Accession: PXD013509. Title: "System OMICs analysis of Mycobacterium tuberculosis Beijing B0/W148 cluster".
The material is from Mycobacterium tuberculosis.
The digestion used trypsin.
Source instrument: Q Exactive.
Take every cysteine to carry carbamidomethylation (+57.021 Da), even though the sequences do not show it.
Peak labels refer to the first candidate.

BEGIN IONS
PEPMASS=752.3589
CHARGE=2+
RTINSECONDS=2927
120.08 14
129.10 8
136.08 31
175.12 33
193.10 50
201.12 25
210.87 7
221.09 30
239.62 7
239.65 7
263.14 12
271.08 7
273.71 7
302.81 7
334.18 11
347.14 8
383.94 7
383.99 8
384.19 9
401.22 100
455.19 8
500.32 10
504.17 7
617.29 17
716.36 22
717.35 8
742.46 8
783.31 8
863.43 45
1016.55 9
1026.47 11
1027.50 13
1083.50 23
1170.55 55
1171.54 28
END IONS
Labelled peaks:
imm. F 120.08
imm. Y 136.08
y1 175.12
a2 193.10
internal IS 201.12
b2 221.09
b3 334.18
y3-NH3 384.19
y3 401.22
internal SGYF 455.19
y5 617.29
y6 716.36
y7 863.43
y8 1026.47
y9 1083.50
y10 1170.55
Peptide call: GYISGYFVTDPER (almost certain)
PTMs: none | Elemental formula: C69H98N16O22 | Bond coverage: 9 of 12 | Source protein: Chaperonin GroEL 2 (groEL2, P9WPE7) | Organism: Mycobacterium tuberculosis | Measured neutral mass: 1502.703 Da